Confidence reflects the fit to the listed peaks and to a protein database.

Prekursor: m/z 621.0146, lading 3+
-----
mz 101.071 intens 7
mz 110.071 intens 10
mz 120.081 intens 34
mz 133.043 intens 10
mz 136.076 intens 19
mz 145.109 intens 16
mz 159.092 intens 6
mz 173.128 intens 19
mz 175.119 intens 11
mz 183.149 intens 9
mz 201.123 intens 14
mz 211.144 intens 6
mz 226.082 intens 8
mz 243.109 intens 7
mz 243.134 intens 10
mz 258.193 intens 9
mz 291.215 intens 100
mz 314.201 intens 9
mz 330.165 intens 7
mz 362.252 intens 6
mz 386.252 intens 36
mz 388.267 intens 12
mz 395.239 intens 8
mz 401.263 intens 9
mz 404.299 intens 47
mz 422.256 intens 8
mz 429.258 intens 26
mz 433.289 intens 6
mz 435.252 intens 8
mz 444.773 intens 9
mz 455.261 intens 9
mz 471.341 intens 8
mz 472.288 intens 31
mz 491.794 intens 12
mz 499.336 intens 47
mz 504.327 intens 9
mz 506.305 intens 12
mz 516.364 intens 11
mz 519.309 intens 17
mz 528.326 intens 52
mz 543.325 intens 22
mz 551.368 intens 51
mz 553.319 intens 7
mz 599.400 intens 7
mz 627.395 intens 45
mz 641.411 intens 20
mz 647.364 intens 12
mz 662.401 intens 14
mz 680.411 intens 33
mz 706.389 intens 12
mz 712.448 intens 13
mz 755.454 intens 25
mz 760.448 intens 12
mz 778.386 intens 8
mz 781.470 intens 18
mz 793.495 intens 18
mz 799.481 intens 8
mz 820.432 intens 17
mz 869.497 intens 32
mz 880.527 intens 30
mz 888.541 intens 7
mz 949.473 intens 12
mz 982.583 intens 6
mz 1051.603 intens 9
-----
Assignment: [iTRAQ4plex]-NGLVIASLENYAPLSR
Match confidence: 0.99
Also possible: none found
Modified residues: an iTRAQ 4-plex tag on the N-terminus; Formula: C80[13C]3H137N22[15N]O25; Calculated monoisotopic mass: 1860.0227 Da; Organism: Mus musculus; Cleavage: one end was not made by the enzyme; Residues whose order the peaks leave open: N1-L3, P13-S15
Matched peaks:
m/z 136.08: imm. Y
m/z 145.11: cleaved tag
m/z 175.12: y1
m/z 330.17: int SLE
m/z 401.26: a3
m/z 429.26: b3
m/z 455.26: y4-NH3
m/z 472.29: y4
m/z 528.33: b4
m/z 543.33: y5
m/z 641.41: b5
m/z 706.39: y6
m/z 712.45: b6
m/z 781.47: b7-H2O
m/z 799.48: b7
m/z 820.43: y7
m/z 949.47: y8

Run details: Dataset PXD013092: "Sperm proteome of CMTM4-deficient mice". The sample analysed here came from Mus musculus. Sample details: material: sperm; itraq mix: Cmtm4 knockout and wild type. Proteins were digested with trypsin. Acquisition was done on Q Exactive.